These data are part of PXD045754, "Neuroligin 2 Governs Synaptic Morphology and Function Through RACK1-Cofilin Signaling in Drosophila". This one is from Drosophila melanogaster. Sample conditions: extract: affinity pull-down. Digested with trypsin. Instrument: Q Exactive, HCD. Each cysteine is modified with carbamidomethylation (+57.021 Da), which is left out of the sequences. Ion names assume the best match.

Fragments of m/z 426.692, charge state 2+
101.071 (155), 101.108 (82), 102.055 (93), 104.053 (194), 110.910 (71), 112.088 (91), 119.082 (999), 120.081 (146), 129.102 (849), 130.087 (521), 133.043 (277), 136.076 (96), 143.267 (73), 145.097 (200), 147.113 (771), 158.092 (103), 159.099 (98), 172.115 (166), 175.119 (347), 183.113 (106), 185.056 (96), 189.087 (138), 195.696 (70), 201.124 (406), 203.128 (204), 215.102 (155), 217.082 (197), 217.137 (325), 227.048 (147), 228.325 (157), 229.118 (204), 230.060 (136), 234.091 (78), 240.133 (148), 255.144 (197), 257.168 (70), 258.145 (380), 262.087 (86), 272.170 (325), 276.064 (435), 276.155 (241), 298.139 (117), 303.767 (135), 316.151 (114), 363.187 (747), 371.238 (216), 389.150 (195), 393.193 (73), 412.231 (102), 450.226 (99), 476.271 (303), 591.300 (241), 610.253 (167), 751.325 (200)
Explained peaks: {"101.108": "imm(K)", "102.055": "imm(E)", "129.102": "y1-H2O", "130.087": "y1-NH3", "133.043": "imm(C(cam))", "147.113": "y1", "234.091": "a2", "258.145": "y2-H2O", "262.087": "b2", "276.155": "y2", "298.139": "int. DLS-H2O", "316.151": "int. DLS", "363.187": "y3", "389.150": "int. CDL", "476.271": "y4", "591.300": "y5", "751.325": "y6"}
Interpretation: TCDLSEK
How sure: almost certain, 99%
Alternatives: none found
Formula: C33H57N9O15S; Monoisotopic mass: 851.3695 Da; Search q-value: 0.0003; Measured neutral mass: 851.369 Da